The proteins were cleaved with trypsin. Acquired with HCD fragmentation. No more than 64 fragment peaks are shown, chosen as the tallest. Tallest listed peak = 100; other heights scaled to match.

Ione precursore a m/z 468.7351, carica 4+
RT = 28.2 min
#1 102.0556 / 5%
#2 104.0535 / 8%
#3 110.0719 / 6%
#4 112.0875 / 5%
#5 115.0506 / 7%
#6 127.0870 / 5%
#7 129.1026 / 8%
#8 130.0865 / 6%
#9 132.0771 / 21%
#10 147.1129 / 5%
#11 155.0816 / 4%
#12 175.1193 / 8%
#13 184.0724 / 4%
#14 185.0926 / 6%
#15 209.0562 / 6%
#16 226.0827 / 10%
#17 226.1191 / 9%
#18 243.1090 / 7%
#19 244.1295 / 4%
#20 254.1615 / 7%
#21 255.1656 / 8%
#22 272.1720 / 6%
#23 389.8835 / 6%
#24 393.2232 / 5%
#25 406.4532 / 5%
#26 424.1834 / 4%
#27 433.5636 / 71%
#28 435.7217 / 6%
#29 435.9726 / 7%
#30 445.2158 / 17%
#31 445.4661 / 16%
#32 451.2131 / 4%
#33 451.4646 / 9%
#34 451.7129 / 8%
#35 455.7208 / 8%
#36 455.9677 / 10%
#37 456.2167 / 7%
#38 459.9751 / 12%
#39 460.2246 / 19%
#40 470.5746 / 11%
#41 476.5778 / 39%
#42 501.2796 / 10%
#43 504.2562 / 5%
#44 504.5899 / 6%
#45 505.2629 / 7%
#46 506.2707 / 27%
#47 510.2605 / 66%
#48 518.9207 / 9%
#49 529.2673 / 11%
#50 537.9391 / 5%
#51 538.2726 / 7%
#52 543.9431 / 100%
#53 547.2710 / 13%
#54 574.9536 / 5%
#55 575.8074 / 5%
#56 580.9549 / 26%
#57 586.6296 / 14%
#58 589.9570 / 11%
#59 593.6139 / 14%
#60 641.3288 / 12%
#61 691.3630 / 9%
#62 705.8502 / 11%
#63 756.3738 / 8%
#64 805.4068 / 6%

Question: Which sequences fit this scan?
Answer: NQTTEMRPERQPQTR
Certainty: 0.99
Could also be: none in contention

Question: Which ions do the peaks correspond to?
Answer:
  102.0556 imm E
  104.0535 imm M
  112.0875 imm R-17
  175.1193 y1
  226.0827 b2-17
  226.1191 internal QP
  243.1090 b2
  254.1615 internal RP
  389.8835 y9(3+)
  393.2232 y6(2+)
  433.5636 y10(3+)
  476.5778 y11(3+)
  501.2796 y4
  506.2707 y8(2+)
  510.2605 y12(3+)
  543.9431 y13(3+)
  575.8074 y9-17(2+)
  586.6296 y14(3+)
  641.3288 y10-17(2+)
  705.8502 y11-17(2+)
  756.3738 y12-17(2+)

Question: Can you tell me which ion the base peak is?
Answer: m/z 543.9431 is identified as y13(3+), representing the last 13 residues (TTEMRPERQPQTR), charge 3+.